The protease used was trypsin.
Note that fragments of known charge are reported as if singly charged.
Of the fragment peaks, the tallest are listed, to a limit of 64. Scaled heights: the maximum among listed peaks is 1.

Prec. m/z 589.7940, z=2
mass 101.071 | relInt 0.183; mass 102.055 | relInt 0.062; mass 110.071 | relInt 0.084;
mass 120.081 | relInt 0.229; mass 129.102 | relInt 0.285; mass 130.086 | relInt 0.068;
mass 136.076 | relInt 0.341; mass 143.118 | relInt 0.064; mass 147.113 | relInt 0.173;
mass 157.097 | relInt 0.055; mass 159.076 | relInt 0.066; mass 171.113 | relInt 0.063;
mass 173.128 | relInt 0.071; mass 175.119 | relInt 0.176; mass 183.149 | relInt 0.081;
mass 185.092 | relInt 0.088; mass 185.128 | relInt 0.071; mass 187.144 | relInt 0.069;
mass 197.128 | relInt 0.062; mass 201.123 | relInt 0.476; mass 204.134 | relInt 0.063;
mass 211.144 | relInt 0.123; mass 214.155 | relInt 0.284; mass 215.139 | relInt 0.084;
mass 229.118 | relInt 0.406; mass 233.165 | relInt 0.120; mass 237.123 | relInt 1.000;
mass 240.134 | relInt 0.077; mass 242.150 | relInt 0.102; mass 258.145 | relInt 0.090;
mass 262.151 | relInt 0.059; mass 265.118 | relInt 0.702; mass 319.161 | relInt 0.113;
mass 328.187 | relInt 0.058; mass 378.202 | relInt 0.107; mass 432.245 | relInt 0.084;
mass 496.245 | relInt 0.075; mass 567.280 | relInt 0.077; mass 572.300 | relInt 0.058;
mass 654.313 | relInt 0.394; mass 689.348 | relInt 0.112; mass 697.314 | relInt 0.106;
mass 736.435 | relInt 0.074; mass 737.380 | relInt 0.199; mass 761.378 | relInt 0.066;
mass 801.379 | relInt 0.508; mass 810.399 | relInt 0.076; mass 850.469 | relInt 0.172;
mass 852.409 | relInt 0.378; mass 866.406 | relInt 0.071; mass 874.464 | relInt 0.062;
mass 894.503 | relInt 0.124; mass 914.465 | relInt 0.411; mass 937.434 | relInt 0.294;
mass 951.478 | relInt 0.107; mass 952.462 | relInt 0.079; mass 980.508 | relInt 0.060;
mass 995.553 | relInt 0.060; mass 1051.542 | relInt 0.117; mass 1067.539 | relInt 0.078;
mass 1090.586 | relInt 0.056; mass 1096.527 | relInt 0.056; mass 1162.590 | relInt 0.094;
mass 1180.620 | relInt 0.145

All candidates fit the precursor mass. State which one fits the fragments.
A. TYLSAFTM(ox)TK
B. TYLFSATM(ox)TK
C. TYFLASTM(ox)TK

Selected: B, TYLFSATM(ox)TK.

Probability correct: 99%
Annotation:
147.113 → y1 +K
496.245 → y4 +TM(ox)T
567.280 → y5 +A
654.313 → y6 +S
801.379 → y7 +F
914.465 → y8 +L
265.118 → b2 +TY
378.202 → b3 +L
129.102 → y1-H2O
130.086 → y1-NH3
432.245 → y4-CH4SO
737.380 → y7-CH4SO
850.469 → y8-CH4SO
237.123 → a2
120.081 → immonium F
136.076 → immonium Y